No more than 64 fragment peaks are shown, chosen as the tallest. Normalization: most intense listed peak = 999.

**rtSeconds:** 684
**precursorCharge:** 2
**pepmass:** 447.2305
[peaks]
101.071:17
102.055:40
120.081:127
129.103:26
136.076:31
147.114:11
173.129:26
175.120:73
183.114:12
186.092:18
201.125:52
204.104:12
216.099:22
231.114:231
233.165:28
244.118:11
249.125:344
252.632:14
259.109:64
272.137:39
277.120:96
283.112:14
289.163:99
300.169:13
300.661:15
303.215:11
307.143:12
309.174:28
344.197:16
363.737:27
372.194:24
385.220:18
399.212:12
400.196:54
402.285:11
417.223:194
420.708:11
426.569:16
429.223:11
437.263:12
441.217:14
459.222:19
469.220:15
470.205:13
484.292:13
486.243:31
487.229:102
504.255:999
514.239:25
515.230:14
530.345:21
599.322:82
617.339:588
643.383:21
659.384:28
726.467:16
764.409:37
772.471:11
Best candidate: not identified
Neutral mass: 892.446 Da

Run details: The sample derives from Acididesulfobacillus acetoxydans. Conditions of this sample: strain: DSM 29876; material: cells; medium: anoxic basal medium with glycerol and yeast extract; time: mid-exponential phase; treatment: sulfate as electron acceptor (20 mM sulfate). enzyme=trypsin. The measurements used Orbitrap Exploris 480 as the mass spectrometer and HCD for fragmentation.